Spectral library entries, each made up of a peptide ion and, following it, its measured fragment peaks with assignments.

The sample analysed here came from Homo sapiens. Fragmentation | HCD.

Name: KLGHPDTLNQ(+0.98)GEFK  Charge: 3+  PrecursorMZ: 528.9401
picco 101.072: 117
picco 102.056: 133 <imm. E>
picco 110.072: 586 <imm. H>
picco 120.081: 836 <imm. F>
picco 129.102: 999 <y1-H2O+>
picco 130.086: 467 <y1-NH3+>
picco 136.076: 576
picco 147.113: 721 <y1+>
picco 153.102: 251
picco 157.097: 109
picco 167.093: 167 <internal GH-CO>
picco 185.092: 201 <internal PD-CO>
picco 195.088: 300 <internal GH>
picco 201.106: 371
picco 213.088: 162 <internal PD>
picco 229.101: 217
picco 235.144: 182
picco 240.135: 139
picco 244.093: 125 <internal NQ(+0.98)>
picco 246.181: 168
picco 260.198: 181
picco 270.109: 150
picco 294.182: 551 <y2+>
picco 308.172: 359 <internal LGH>
picco 314.135: 172 <internal PDT>
picco 316.164: 226 <b6-NH3++>
picco 324.678: 114 <b6++>
picco 326.172: 110
picco 336.167: 137
picco 345.146: 122
picco 355.198: 122
picco 357.682: 130
picco 358.144: 102
picco 366.689: 141 <b7-NH3++>
picco 383.193: 105
picco 391.245: 130
picco 406.207: 108
picco 419.240: 230 <b4-NH3+>
picco 436.267: 506 <b4+>
picco 480.244: 317 <y4+>
picco 486.239: 166 <y13+++>
picco 520.248: 113
picco 569.331: 182
picco 570.334: 210
picco 571.346: 432
picco 575.276: 178 <y10++>
picco 609.288: 221 <y5+>
picco 699.441: 184
picco 706.305: 125 <y6-NH3+>
picco 714.354: 109
picco 720.365: 105
picco 723.331: 571 <y6+>
picco 728.858: 98 <y13++>
picco 729.358: 145 <y13++ iso1>
picco 749.394: 110 <b7+>
picco 794.407: 175
picco 811.406: 157
picco 828.484: 431
picco 836.416: 206 <y7+>
picco 910.472: 156
picco 937.461: 358 <y8+>
picco 959.524: 402
picco 1052.490: 229 <y9+>
picco 1149.541: 504 <y10+>
Estimated probability: 98%